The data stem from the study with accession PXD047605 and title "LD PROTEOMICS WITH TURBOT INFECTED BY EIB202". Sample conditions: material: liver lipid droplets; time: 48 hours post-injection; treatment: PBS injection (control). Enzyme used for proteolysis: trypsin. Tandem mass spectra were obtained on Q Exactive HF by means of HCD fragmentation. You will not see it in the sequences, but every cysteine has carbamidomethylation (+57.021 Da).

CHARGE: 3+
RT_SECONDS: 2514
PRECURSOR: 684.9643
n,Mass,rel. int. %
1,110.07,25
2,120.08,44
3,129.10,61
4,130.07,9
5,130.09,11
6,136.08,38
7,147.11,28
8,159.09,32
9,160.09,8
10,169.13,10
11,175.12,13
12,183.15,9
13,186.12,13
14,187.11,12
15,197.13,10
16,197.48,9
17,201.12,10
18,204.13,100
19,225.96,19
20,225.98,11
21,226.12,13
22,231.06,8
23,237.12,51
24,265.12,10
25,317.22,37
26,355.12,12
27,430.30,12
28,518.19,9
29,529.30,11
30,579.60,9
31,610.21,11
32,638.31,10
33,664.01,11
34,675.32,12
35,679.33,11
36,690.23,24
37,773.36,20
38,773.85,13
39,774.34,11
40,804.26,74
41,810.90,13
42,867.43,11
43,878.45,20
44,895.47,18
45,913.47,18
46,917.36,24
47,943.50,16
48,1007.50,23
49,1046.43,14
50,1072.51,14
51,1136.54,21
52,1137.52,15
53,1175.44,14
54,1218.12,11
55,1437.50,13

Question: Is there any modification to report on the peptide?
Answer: Reportable modification: yes; oxidation on M11.

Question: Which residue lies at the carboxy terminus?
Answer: Lysine [K].

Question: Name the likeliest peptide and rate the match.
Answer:
* HGCYGDNLEEM(+15.99)DWIIGK - very high

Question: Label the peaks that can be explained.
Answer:
m/z 147.11: y(1)
m/z 204.13: y(2)
m/z 317.22: y(3)
m/z 430.30: y(4)
m/z 878.45: y(7)
m/z 1007.50: y(8)
m/z 1136.54: y(9)
m/z 355.12: b(3)
m/z 518.19: b(4)
m/z 690.23: b(6)
m/z 804.26: b(7)
m/z 917.36: b(8)
m/z 1175.44: b(10)
m/z 1437.50: b(12)
m/z 129.10: y(1)-H2O
m/z 130.09: y(1)-NH3
m/z 186.12: y(2)-H2O
m/z 187.11: y(2)-NH3
m/z 110.07: imm. H
m/z 136.08: imm. Y
m/z 159.09: imm. W

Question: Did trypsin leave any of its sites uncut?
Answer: No missed sites.